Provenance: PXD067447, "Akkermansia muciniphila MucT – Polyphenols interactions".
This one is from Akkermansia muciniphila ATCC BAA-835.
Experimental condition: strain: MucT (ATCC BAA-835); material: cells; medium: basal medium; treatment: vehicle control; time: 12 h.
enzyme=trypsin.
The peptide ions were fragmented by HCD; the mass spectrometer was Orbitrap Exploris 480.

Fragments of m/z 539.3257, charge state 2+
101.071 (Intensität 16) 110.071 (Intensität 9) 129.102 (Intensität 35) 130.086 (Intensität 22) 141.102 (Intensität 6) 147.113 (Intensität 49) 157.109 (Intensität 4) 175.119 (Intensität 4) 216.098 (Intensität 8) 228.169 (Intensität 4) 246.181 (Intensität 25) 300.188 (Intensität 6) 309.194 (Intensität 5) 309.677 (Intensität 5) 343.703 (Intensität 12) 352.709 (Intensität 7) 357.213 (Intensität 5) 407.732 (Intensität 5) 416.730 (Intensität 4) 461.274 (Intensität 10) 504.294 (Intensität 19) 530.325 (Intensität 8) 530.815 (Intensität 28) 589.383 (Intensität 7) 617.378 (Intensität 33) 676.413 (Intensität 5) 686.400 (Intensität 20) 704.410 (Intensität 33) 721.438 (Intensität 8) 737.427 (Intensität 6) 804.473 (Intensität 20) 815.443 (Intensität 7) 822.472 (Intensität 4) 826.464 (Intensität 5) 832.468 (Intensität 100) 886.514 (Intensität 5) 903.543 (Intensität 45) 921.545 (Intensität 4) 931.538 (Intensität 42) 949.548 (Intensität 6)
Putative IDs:
1. RVFTLSQVK - 99%
Elemental formula: C49H84N14O13; Monoisotopic mass: 1076.6342 Da; Share of listed intensity explained: 91%; Cleavages seen: 7 of 8; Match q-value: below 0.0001; Protein's organism: Akkermansia muciniphila; Measured neutral mass: 1076.637 Da; Stretches of unproven order: F3-T4
Peak assignments: 147.113 is y_1 | 246.181 is y_2 | 461.274 is y_4 | 822.472 is y_7 | 921.545 is y_8 | 504.294 is b_4 | 617.378 is b_5 | 309.194 is b_5^2 | 704.410 is b_6 | 352.709 is b_6^2 | 832.468 is b_7 | 931.538 is b_8 | 129.102 is y_1-18 | 130.086 is y_1-17 | 228.169 is y_2-18 | 357.213 is y_3-17 | 300.188 is b_5-18^2 | 686.400 is b_6-18 | 343.703 is b_6-18^2 | 815.443 is b_7-17 | 407.732 is b_7-18^2 | 589.383 is a_5 | 676.413 is a_6 | 804.473 is a_7 | 903.543 is a_8 | 530.325 is p-18^2 | 530.815 is p-17^2 | 216.098 is int SQ | 101.071 is imm Q